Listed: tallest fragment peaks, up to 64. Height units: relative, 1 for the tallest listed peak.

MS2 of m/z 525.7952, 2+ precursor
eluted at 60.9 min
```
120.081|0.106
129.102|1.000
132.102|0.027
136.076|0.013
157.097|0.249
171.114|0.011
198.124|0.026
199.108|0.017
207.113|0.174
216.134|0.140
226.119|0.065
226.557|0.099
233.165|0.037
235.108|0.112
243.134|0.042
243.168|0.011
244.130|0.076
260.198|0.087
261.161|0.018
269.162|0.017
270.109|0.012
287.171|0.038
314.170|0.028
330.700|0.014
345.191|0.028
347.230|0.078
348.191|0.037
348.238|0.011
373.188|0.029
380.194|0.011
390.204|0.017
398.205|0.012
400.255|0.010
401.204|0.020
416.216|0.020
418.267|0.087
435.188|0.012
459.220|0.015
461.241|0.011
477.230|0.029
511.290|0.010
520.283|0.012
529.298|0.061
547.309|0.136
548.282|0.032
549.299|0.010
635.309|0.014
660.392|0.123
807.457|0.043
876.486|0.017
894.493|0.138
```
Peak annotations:
* 132.10 = y1 +L
* 260.20 = y2 +K
* 347.23 = y3 +S
* 418.27 = y4 +A
* 547.31 = y5 +E
* 660.39 = y6 +I
* 330.70 = y6^2
* 807.46 = y7 +F
* 894.49 = y8 +S
* 157.10 = b2 +GV
* 244.13 = b3 +S
* 243.17 = y2-NH3
* 400.26 = y4-H2O
* 529.30 = y5-H2O
* 876.49 = y8-H2O
* 226.12 = b3-H2O
* 373.19 = b4-H2O
* 129.10 = a2
* 216.13 = a3
* 207.11 = internal SF-CO
* 233.17 = internal FI-CO
* 235.11 = internal SF
* 243.13 = internal IE
* 261.16 = internal FI
* 269.16 = internal ASK-H2O
* 287.17 = internal ASK
* 314.17 = internal IEA
* 348.19 = internal SFI
* 390.20 = internal FIE
* 401.20 = internal IEAS
* 416.22 = internal EASK
* 461.24 = internal FIEA
* 120.08 = Imm-F
Shortlist: {"GVSFIEASKL": "almost certain"}
PTMs: none | Calculated monoisotopic mass: 1049.5757 Da | Precursor mass error: +0.1 ppm | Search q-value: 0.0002 | From protein: Malate dehydrogenase (FOMPIDRAFT_1024432, S8FKK1) | Order not fixed by the main ion series: G1-V2

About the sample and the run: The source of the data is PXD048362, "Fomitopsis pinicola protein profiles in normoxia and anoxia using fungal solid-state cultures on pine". Derived from Fomitopsis pinicola. The proteins had been digested by trypsin. Acquisition instrument: Orbitrap Exploris 480.